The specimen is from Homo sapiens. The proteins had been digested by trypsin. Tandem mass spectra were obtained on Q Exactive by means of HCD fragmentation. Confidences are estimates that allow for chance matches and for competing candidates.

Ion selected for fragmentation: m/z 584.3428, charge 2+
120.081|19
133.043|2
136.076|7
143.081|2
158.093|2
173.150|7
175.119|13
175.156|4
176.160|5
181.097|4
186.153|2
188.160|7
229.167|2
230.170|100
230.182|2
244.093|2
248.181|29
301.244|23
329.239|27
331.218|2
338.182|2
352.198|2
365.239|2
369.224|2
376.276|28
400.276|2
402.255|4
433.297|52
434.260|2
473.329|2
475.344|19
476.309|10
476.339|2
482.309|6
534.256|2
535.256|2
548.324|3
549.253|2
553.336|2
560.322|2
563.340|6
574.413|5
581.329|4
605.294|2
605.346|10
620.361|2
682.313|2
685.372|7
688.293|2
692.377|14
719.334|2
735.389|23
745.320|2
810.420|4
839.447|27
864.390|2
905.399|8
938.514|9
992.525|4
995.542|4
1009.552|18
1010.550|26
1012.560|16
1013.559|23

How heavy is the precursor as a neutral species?
(m/z − 1.00728) × 2 = 1166.671 Da.

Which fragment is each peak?
376.276 = y1 +K[+229.1629]; 433.297 = y2 +G; 548.324 = y3 +D; 605.346 = y4 +G; 692.377 = y5 +S; 839.447 = y6 +F; 329.239 = b1 +[+229.1629]-V; 476.309 = b2 +F; 563.340 = b3 +S; 620.361 = b4 +G; 735.389 = b5 +D; 338.182 = y5-17^2+; 301.244 = a1; 120.081 = F immonium; 230.170 = cleaved tag

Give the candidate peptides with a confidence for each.
[+229.1629]-VFSGDGK[+229.1629] [99%]

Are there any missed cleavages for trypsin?
It has none.